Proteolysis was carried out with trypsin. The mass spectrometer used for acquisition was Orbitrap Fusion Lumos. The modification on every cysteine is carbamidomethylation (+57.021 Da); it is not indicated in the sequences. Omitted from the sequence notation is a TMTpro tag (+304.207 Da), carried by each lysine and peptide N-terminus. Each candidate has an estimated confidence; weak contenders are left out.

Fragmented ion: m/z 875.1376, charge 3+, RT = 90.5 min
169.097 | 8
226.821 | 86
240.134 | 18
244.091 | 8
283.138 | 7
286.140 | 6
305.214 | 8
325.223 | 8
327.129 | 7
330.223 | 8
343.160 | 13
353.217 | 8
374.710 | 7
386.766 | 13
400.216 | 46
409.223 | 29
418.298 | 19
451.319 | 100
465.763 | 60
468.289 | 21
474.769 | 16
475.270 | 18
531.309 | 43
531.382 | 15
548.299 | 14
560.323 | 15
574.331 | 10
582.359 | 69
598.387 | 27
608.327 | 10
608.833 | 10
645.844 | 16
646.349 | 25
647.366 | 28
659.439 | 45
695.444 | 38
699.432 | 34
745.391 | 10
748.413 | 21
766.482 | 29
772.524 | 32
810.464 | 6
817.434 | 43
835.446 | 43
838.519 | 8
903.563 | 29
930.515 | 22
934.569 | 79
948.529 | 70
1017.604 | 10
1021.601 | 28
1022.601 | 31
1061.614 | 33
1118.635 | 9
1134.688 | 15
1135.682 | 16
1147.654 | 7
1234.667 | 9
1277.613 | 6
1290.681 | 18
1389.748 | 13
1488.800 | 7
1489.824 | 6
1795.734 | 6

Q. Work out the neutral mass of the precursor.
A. Taking the proton mass 1.00728 off the m/z and then multiplying by 3 gives 2622.391 Da.

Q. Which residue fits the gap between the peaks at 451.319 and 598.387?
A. The spacing comes out at 147.068. That corresponds to phenylalanine (F), residue mass 147.068.

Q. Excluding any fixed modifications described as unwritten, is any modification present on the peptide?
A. None.

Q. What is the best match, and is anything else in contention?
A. LIQLMNETVDGDYQTFK (prob. 99%)

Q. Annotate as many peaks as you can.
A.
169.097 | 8 [?]
226.821 | 86 [?]
240.134 | 18 [?]
244.091 | 8 [?]
283.138 | 7 [?]
286.140 | 6 [?]
305.214 | 8 [cleaved tag]
325.223 | 8 [?]
327.129 | 7 [?]
330.223 | 8 [?]
343.160 | 13 [?]
353.217 | 8 [?]
374.710 | 7 [?]
386.766 | 13 [?]
400.216 | 46 [?]
409.223 | 29 [?]
418.298 | 19 [b1]
451.319 | 100 [y1]
465.763 | 60 [?]
468.289 | 21 [?]
474.769 | 16 [?]
475.270 | 18 [?]
531.309 | 43 [?]
531.382 | 15 [b2]
548.299 | 14 [?]
560.323 | 15 [?]
574.331 | 10 [?]
582.359 | 69 [?]
598.387 | 27 [y2]
608.327 | 10 [?]
608.833 | 10 [?]
645.844 | 16 [?]
646.349 | 25 [?]
647.366 | 28 [?]
659.439 | 45 [b3]
695.444 | 38 [?]
699.432 | 34 [y3]
745.391 | 10 [?]
748.413 | 21 [?]
766.482 | 29 [?]
772.524 | 32 [b4]
810.464 | 6 [y4-NH3]
817.434 | 43 [?]
835.446 | 43 [?]
838.519 | 8 [?]
903.563 | 29 [b5]
930.515 | 22 [?]
934.569 | 79 [?]
948.529 | 70 [?]
1017.604 | 10 [b6]
1021.601 | 28 [?]
1022.601 | 31 [?]
1061.614 | 33 [?]
1118.635 | 9 [?]
1134.688 | 15 [?]
1135.682 | 16 [?]
1147.654 | 7 [?]
1234.667 | 9 [?]
1277.613 | 6 [?]
1290.681 | 18 [?]
1389.748 | 13 [?]
1488.800 | 7 [?]
1489.824 | 6 [?]
1795.734 | 6 [?]

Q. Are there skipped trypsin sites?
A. Missed cleavages: none.

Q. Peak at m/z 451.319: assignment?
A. The peak at m/z 451.319 is y1: the last residue (K), charge 1+.